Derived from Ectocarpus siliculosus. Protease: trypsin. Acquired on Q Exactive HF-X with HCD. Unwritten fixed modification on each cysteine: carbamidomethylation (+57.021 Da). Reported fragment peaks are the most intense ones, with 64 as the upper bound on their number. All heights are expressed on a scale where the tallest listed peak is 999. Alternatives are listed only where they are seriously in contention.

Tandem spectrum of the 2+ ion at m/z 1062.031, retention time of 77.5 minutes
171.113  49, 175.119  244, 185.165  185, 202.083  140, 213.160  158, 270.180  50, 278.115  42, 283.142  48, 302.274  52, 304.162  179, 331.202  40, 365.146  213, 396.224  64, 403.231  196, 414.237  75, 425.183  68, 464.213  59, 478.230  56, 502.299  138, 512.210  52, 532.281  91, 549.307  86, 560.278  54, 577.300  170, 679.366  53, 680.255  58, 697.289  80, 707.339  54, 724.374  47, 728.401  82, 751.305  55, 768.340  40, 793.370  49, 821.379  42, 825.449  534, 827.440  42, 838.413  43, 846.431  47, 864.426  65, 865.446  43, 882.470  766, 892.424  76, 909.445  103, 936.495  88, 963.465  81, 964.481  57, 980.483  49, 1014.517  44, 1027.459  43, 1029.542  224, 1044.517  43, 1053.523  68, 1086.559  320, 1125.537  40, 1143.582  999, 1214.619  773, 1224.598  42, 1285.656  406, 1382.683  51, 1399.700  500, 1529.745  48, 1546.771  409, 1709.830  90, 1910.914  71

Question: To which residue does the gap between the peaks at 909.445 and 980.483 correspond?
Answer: The two peaks differ by 71.038; this matches alanine (A), residue mass 71.037.

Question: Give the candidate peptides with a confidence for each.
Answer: LVSNYFNAAGGFGPPEVVER (prob. 99%)

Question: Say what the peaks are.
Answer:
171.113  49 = n/a, 175.119  244 = y1, 185.165  185 = a2, 202.083  140 = SN internal, 213.160  158 = b2, 270.180  50 = n/a, 278.115  42 = NY internal, 283.142  48 = n/a, 302.274  52 = n/a, 304.162  179 = y2, 331.202  40 = n/a, 365.146  213 = SNY internal, 396.224  64 = b4-H2O, 403.231  196 = y3, 414.237  75 = b4, 425.183  68 = NYF internal, 464.213  59 = VSNY internal, 478.230  56 = n/a, 502.299  138 = y4, 512.210  52 = n/a, 532.281  91 = n/a, 549.307  86 = a5, 560.278  54 = b5-NH3, 577.300  170 = b5, 679.366  53 = n/a, 680.255  58 = n/a, 697.289  80 = n/a, 707.339  54 = b6-NH3, 724.374  47 = b6, 728.401  82 = y6, 751.305  55 = n/a, 768.340  40 = n/a, 793.370  49 = n/a, 821.379  42 = b7-NH3, 825.449  534 = y7, 827.440  42 = n/a, 838.413  43 = b7, 846.431  47 = n/a, 864.426  65 = n/a, 865.446  43 = y8-NH3, 882.470  766 = y8, 892.424  76 = b8-NH3, 909.445  103 = b8, 936.495  88 = n/a, 963.465  81 = b9-NH3, 964.481  57 = n/a, 980.483  49 = b9, 1014.517  44 = n/a, 1027.459  43 = n/a, 1029.542  224 = y9, 1044.517  43 = n/a, 1053.523  68 = p-NH3++, 1086.559  320 = y10, 1125.537  40 = n/a, 1143.582  999 = y11, 1214.619  773 = y12, 1224.598  42 = n/a, 1285.656  406 = y13, 1382.683  51 = y14-NH3, 1399.700  500 = y14, 1529.745  48 = y15-NH3, 1546.771  409 = y15, 1709.830  90 = y16, 1910.914  71 = y18